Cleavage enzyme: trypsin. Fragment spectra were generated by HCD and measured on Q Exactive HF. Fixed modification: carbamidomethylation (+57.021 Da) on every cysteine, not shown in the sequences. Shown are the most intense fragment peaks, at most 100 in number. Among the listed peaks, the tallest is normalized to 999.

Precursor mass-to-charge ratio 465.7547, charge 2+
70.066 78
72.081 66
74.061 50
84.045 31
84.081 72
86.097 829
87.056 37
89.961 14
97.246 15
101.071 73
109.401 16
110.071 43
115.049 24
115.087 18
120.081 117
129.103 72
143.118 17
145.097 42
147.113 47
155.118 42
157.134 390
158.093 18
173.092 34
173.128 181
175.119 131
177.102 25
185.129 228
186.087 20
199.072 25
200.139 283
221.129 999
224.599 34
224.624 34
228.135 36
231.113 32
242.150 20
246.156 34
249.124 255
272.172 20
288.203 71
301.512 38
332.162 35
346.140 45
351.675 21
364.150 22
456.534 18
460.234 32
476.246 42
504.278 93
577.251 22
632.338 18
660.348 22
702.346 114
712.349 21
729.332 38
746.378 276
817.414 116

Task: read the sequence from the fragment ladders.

The precursor, m/z 465.7547 with charge state 2+, has neutral mass 929.495 Da.

y series, read from the C-terminus, starting from water plus a proton (19.018):
y1 175.119: +156.101 = R
y2 288.203: +113.084 = L/I
y4 504.278: +216.075 = a gap, perhaps D + T, or E + S
y5 632.338: +128.060 = Q
y? 746.378: +114.040 = perhaps N, or G + G
y? 817.414: +71.036 = A
Subtracting the last y ion from MH+: 113.09 = L/I

Reading from the N-terminal end, the b series starts at a proton (1.007):
b2 185.129: +184.122 = a gap, perhaps A + L/I
b3 242.150: +57.021 = G

Across the two ladders, b 242.150 to the complement of y 632.338: 57.02 = G

What the steps support is LAGGQ{216.075}LR; they leave the rest open. Read L as L or I.

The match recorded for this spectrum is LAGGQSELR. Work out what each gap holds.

216.075 Da is SE, whose residues add up to 216.075.
Total: 929.493 Da calculated, 929.495 Da from the precursor.

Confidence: very strong, 99%
Peak identities: 86.10 [L/I immonium], 157.13 [a2], 746.38 [y7], 185.13 [b2], 175.12 [y1], 817.41 [y8], 504.28 [y4], 101.07 [Q immonium], 288.20 [y2], 84.05 [E-18 immonium], 242.15 [b3], 186.09 [AGG internal], 158.09 [y1-17], 632.34 [y5]